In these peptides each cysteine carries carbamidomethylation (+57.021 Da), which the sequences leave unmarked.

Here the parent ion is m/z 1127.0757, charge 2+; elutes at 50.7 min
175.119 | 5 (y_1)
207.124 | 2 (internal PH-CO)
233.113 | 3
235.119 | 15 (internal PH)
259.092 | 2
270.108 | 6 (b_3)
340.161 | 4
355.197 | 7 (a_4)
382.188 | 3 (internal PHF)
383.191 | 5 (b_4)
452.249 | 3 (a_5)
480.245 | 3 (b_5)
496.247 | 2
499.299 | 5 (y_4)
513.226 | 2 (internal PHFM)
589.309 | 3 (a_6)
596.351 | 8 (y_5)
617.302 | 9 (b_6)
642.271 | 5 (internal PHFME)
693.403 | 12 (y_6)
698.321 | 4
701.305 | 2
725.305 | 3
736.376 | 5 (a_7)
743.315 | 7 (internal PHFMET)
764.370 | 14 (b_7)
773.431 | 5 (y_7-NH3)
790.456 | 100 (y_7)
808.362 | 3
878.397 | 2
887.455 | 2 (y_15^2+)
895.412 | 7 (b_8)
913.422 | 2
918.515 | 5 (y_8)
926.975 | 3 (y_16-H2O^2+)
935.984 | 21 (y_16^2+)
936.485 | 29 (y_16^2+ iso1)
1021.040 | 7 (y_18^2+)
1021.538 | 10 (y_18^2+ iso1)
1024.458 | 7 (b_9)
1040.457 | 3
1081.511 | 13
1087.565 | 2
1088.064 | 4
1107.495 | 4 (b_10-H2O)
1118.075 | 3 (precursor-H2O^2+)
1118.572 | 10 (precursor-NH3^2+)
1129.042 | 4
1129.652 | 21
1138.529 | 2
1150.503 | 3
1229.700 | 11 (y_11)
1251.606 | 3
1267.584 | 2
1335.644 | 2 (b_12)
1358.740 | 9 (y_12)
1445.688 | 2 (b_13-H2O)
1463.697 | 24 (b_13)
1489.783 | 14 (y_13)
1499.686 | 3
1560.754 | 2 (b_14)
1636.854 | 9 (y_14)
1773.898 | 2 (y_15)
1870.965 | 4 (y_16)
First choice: PDGLPHFMETPLQPPPPVQR - 99%
Molecular formula: C103H157N27O28S; Source protein: Golgi reassembly-stacking protein 1 (GORASP1, Q9BQQ3); Protein's organism: Homo sapiens

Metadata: Sample from Homo sapiens. Tandem mass spectra were obtained by HCD.